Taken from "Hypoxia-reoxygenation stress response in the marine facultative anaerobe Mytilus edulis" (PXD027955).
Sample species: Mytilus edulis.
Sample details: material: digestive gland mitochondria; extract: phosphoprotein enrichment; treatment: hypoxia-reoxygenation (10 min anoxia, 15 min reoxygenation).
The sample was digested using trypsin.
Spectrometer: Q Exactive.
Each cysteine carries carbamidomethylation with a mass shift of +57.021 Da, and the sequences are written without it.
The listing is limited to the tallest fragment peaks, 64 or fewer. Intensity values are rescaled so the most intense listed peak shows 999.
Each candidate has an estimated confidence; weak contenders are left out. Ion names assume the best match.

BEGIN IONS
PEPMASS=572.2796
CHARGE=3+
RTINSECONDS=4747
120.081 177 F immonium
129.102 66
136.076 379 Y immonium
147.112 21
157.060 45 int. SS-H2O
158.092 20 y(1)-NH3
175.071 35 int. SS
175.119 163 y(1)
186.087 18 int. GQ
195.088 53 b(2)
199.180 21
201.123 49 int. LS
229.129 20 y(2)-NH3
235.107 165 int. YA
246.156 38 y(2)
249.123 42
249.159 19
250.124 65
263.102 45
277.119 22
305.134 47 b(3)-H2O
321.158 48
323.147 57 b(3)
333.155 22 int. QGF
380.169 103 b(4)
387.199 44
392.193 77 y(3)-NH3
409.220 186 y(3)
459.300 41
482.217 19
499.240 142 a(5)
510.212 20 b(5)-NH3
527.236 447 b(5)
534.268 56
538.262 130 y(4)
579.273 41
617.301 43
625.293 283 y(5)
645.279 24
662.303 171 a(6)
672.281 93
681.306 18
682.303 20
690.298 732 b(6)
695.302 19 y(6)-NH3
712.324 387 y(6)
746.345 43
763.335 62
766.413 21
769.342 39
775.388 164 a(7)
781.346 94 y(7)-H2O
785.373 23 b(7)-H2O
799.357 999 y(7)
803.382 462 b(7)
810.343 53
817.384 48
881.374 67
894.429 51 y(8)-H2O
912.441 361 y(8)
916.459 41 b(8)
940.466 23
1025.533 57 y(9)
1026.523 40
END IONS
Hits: {"HGQGFYLLSSSEYAR": "99%"}
Calculated monoisotopic mass: 1713.8111 Da; Precursor neutral mass: 1713.817 Da; Order taken from the database: H1-G2